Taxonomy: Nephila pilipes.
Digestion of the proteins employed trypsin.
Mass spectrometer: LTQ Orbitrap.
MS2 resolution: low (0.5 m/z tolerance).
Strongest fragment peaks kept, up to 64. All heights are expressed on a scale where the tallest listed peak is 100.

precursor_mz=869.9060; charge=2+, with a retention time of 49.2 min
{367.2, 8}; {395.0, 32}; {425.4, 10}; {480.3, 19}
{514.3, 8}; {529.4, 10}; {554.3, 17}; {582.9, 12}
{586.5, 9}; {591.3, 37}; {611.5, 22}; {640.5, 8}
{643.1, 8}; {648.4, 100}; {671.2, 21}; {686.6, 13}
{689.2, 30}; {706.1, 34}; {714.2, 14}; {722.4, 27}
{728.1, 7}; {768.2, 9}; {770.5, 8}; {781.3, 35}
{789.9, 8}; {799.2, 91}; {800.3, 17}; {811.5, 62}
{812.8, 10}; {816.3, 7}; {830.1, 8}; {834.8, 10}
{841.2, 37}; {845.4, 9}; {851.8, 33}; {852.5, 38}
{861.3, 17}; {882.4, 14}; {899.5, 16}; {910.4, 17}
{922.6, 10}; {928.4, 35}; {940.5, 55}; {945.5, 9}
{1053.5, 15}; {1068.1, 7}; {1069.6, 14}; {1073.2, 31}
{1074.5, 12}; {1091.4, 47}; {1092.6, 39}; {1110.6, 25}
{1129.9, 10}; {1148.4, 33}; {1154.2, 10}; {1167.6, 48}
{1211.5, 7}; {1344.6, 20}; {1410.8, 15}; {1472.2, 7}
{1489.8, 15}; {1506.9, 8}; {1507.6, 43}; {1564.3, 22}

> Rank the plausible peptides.
1. AAGEGGEGGIEYGPVYGR | 0.99

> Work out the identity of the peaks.
| m/z | ion |
|---|---|
| 395.0 | y(3) |
| 554.3 | b(7)-H2O |
| 591.3 | y(5) |
| 648.4 | y(6) |
| 706.1 | y(14)^2+ |
| 770.5 | y(15)^2+ |
| 781.3 | b(10)-H2O |
| 799.2 | b(10) or y(16)^2+ |
| 811.5 | y(7) |
| 910.4 | b(11)-H2O |
| 928.4 | b(11) |
| 940.5 | y(8) |
| 1053.5 | y(9) |
| 1091.4 | b(12) |
| 1110.6 | y(10) |
| 1148.4 | b(13) |
| 1167.6 | y(11) |
| 1344.6 | b(15) |
| 1410.8 | y(14) |
| 1489.8 | b(16)-H2O |
| 1507.6 | b(16) |

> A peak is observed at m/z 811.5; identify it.
The identity of the m/z 811.5 peak is y(7): the last 7 residues (YGPVYGR), charge 1+.

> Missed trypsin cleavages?
Missed sites: 0.

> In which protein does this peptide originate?
Major ampullate spidroin 3B variant 1 (MaSp3B1, A0A8X6QY90), residues 617 to 634.

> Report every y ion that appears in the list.
y3, y5, y6, y7, y8, y9, y10, y11, y14 and y15.